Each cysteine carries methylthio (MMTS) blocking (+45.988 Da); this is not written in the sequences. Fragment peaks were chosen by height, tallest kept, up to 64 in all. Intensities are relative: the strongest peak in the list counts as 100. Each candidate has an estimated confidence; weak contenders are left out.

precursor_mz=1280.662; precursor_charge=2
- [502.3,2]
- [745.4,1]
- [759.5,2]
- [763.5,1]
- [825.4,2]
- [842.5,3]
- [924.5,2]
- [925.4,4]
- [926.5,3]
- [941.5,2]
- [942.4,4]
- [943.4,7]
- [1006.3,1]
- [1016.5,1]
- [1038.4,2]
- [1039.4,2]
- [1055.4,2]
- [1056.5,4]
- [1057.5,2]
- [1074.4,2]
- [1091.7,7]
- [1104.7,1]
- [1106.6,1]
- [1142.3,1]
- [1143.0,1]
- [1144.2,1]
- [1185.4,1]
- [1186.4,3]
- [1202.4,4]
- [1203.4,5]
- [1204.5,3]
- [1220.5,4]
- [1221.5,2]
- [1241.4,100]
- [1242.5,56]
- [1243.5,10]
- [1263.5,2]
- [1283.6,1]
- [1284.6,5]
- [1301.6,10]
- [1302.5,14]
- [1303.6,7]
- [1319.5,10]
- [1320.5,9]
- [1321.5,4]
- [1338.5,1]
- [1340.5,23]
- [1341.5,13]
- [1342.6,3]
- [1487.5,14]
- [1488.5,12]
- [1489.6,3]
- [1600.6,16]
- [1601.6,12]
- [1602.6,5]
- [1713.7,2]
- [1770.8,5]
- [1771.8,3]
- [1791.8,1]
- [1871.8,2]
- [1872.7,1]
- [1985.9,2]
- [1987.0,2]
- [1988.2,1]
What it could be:
1. YNTPVNTGILFVPQQEAWVVER [secure]
Modifications: none | Chemical formula: C118H178N30O34 | Monoisotopic mass: 2559.3122 Da | Bond coverage: 6 of 21 | Residues whose order the peaks leave open: Y1-T3, P4-T7, G8-I9, P13-R22
Ions assigned: b9-H2O = 942.4; b9-NH3 = 943.4; b10-H2O = 1055.4; b10-NH3 = 1056.5; b10-NH3 isotope = 1057.5; y19++ = 1091.7; b11-H2O = 1202.4; b11-NH3 = 1203.4; b11-NH3 isotope = 1204.5; b11 = 1220.5; b11 isotope = 1221.5; y10 = 1241.4; y10 isotope = 1242.5; b12-H2O = 1301.6; b12-NH3 = 1302.5; b12-NH3 isotope = 1303.6; b12 = 1319.5; b12 isotope = 1320.5; y11 = 1340.5; y11 isotope = 1341.5; y12 = 1487.5; y12 isotope = 1488.5; y13 = 1600.6; y13 isotope = 1601.6; y15 = 1770.8; y15 isotope = 1771.8

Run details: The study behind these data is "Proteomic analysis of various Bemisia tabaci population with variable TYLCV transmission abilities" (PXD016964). Sampled organism(s): Bemisia tabaci. The sample: material: whole adult insects; medium: cotton seedlings. Cleavage enzyme: trypsin. What were the spectra measured on? LTQ Orbitrap Velos. Fragments were measured at unit resolution, so match them within 0.5 m/z.